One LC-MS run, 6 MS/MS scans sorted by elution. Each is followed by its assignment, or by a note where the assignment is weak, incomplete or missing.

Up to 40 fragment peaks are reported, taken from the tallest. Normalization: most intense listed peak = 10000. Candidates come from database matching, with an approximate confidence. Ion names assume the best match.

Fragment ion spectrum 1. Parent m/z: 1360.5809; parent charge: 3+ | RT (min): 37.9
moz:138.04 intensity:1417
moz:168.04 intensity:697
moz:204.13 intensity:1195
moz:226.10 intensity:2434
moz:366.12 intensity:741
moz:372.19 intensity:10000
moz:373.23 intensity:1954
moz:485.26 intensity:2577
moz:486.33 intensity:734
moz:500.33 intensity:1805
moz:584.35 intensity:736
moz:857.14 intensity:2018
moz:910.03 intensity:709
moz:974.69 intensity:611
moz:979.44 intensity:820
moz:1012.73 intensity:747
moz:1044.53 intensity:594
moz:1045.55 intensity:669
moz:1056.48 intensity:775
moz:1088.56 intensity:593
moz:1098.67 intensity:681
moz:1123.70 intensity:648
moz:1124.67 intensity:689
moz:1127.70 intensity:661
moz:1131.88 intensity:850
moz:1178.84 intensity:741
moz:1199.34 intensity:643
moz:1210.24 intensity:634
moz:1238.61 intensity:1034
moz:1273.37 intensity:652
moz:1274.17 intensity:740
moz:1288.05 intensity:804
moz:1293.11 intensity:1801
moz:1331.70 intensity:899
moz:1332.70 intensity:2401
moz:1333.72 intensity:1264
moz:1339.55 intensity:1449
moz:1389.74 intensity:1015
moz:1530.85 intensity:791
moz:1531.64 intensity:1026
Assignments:
* 372.19 = y3
* 485.26 = y4
* 373.23 = y3 isotope
* 1339.55 = a12
* 138.04 = y2^2
* 1531.64 = y14
* 1389.74 = b24^2
* 1331.70 = b23^2
* 584.35 = y5
* 486.33 = y4 isotope
* 1127.70 = y10
* 1123.70 = b10
* 1210.24 = b21^2
* 1044.53 = b18^2
Possible peptides:
1. KM[Oxidation]APPPKEVEEDSEDEEMSEDEDDSSGEEEVVIPQK selected as M+1 (60%)
2. KMAPPPKEVEEDSEDEEM[Oxidation]SEDEDDSSGEEEVVIPQK selected as M+1 (30%)
Too few site-determining ions to place the modification firmly.

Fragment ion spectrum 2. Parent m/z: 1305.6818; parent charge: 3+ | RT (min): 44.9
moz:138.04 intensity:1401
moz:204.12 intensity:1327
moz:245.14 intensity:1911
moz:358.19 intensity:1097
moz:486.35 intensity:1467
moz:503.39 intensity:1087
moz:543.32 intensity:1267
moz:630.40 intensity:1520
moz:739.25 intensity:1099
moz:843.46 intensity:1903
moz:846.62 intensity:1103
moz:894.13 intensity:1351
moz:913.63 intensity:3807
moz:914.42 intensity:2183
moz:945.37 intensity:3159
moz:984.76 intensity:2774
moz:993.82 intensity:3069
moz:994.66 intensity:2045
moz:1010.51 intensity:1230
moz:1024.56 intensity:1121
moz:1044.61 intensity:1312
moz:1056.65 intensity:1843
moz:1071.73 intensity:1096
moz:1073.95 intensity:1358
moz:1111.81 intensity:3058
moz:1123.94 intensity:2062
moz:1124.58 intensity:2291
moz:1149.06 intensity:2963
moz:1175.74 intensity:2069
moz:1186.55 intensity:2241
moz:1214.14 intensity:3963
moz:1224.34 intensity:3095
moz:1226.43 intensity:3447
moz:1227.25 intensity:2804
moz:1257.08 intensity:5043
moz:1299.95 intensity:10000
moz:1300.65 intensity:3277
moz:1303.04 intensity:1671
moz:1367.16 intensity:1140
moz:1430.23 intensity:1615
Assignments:
* 1299.95 = parent-18^3
* 1257.08 = b34^3
* 1214.14 = b33^3
* 945.37 = y8
* 1224.34 = y33^3
* 1149.06 = y31^3
* 1124.58 = y20^2
* 245.14 = b2
* 843.46 = b7
* 1056.65 = b9
* 1430.23 = y26^2
* 486.35 = y4-17
* 1073.95 = y19^2
* 1367.16 = b25^2
* 358.19 = b3
* 1071.73 = b29^3
* 503.39 = y4
Possible peptides:
1. LMLLEKDVNPGAKEETPGQRPVVTETHQ[Deamidated]LAELNEK (40%)
2. LMLLEKDVNPGAKEETPGQRPVVTETHQLAELNEK selected as M+1 (20%)
3. LMLLEKDVNPGAKEETPGQ[Deamidated]RPVVTETHQLAELNEK (15%)
4. LMLLEKDVNPGAKEETPGQRPVVTETHQLAELN[Deamidated]EK (10%)
The extra dalton could be deamidation or an isotope peak.

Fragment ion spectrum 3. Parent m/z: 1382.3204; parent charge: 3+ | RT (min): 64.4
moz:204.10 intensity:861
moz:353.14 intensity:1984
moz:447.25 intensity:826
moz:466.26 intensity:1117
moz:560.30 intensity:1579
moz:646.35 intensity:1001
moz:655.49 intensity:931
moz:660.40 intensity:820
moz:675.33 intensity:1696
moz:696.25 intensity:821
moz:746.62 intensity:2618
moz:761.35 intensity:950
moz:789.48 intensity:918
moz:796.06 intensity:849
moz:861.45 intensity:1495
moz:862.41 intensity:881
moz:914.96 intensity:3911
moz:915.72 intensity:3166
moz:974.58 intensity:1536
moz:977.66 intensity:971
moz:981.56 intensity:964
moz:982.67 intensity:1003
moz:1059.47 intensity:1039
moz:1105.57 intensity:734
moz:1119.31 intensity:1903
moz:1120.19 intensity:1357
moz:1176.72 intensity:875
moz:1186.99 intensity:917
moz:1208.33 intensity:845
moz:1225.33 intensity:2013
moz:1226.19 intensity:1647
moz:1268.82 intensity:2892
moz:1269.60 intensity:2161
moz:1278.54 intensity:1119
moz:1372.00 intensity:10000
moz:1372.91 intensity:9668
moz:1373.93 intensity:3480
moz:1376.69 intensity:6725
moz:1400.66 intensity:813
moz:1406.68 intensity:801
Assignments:
* 1268.82 = y25^2
* 746.62 = y22^3 or b14-18^2
* 1225.33 = y24^2
* 353.14 = b3
* 1119.31 = y22^2
* 675.33 = y6
* 560.30 = y5
* 974.58 = y8
* 861.45 = y7
* 466.26 = b4
* 981.56 = b9
* 761.35 = b7
* 655.49 = b12^2
* 862.41 = y7 isotope
* 1176.72 = y23^2 or y10
* 204.10 = y2
* 447.25 = y4
* 660.40 = b6
* 1105.57 = y9
Possible peptides:
1. TNHIGHTGYLNTVTVSPDGSLCASGGKDGQAMLWDLNEGK selected as M+1 (80%)
2. TNHIGHTGYLNTVTVSPDGSLCASGGKDGQ[Deamidated]AMLWDLNEGK (5%)
The extra dalton could be deamidation or an isotope peak.

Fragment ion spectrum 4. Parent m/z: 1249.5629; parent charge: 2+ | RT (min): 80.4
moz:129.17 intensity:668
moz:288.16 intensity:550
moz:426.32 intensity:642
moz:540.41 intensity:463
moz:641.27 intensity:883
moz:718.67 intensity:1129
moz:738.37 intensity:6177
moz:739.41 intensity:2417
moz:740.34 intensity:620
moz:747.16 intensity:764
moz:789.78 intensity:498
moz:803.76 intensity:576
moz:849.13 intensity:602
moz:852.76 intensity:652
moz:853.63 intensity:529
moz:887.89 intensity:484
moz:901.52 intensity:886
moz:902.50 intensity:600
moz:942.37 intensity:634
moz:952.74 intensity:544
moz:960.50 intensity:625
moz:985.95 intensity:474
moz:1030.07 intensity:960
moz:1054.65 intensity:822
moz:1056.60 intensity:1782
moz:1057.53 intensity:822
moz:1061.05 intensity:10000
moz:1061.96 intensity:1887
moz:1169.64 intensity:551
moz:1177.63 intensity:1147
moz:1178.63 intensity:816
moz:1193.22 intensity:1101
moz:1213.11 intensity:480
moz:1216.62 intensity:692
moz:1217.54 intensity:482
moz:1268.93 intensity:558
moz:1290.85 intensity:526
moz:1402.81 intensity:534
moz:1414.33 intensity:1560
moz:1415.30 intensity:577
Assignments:
* 738.37 = y8
* 739.41 = y8 isotope
* 1177.63 = y11
* 901.52 = y9
* 641.27 = y7
* 1178.63 = y11 isotope
* 902.50 = y9 isotope
* 1290.85 = y12
Possible peptides:
1. DSAYSSFSTSSSIFEYPPPGGSAR selected as M+1 (90%)
PTMs: none
Calculated monoisotopic mass: 2496.1081 Da
Bonds covered: 5 of 23

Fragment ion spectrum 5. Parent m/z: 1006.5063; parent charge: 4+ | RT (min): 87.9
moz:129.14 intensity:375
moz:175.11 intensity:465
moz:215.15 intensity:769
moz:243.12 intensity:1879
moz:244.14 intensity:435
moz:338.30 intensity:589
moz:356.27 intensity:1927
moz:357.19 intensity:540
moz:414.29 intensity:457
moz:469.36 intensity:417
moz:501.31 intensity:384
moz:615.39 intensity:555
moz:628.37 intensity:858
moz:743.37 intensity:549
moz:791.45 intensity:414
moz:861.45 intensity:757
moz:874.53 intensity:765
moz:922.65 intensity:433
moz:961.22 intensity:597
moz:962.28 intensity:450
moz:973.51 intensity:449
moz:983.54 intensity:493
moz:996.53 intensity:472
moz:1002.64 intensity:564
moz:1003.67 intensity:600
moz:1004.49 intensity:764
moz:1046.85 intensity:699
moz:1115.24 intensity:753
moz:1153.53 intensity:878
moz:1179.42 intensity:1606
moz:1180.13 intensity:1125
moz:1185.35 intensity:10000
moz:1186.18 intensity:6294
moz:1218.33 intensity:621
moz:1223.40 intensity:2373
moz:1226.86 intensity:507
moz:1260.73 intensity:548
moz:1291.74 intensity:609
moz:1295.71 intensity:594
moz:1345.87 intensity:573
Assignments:
* 1185.35 = y33^3
* 356.27 = b3
* 243.12 = b2
* 215.15 = a2
* 338.30 = b3-18
* 615.39 = y6
* 743.37 = y7
* 357.19 = b3 isotope
* 175.11 = y1
* 414.29 = y4
* 973.51 = y9
* 469.36 = b4
* 501.31 = y5
Possible peptides:
1. ELLLPNWQGSGSHGLTIAQRDDGVFVQEVMQNSPAAR selected as M+2 (85%)
PTMs: none
Calculated monoisotopic mass: 4019.9912 Da
Bonds covered: 9 of 36

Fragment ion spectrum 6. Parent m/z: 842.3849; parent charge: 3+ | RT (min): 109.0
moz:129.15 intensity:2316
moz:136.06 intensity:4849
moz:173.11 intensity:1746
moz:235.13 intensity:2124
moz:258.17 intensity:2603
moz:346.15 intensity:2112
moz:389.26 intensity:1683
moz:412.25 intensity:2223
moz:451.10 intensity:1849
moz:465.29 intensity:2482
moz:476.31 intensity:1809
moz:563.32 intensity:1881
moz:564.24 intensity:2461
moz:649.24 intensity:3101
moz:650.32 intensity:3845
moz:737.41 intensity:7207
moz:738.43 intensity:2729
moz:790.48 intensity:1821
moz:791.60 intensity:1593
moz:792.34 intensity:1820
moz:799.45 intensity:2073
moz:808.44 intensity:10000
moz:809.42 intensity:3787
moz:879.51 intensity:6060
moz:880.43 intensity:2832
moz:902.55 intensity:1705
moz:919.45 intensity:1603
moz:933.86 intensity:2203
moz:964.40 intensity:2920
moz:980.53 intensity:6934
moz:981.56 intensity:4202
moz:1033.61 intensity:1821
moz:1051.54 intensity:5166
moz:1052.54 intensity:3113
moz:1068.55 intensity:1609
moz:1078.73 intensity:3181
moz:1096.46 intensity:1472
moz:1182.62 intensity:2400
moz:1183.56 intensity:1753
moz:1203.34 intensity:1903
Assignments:
* 808.44 = y8
* 737.41 = y7
* 980.53 = y10
* 879.51 = y9
* 1051.54 = y11
* 136.06 = Imm-Y
* 981.56 = y10 isotope
* 650.32 = y6
* 809.42 = y8 isotope
* 1052.54 = y11 isotope
* 880.43 = y9 isotope
* 738.43 = y7 isotope
* 258.17 = y2-18
* 564.24 = b5-18
* 1182.62 = y12
* 129.15 = y1-18
* 412.25 = b3
* 563.32 = y5
* 790.48 = y8-18
* 792.34 = b7-18
* 476.31 = y4
* 1183.56 = y12 isotope
* 389.26 = y3
* 1068.55 = b9-18
Possible peptides:
1. LC[Dioxidation]YVALDFEQEMATAASSSSLEK (85%)
PTMs: dioxidation on C2
Calculated monoisotopic mass: 2524.1349 Da
Precursor error: -0.8 ppm
Bonds covered: 11 of 22

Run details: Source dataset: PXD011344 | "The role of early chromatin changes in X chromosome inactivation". This one is from Mus musculus. Recorded for this sample: strain: TX1072 female embryonic stem cell line or derived clone; material: embryonic stem cell nuclear extract; extract: anti-FLAG immunoprecipitation, on-bead digest. The peptides come from proteins digested with trypsin. Precursors were fragmented using HCD; instrument: Orbitrap Fusion. Fragment tolerance: 0.5 m/z.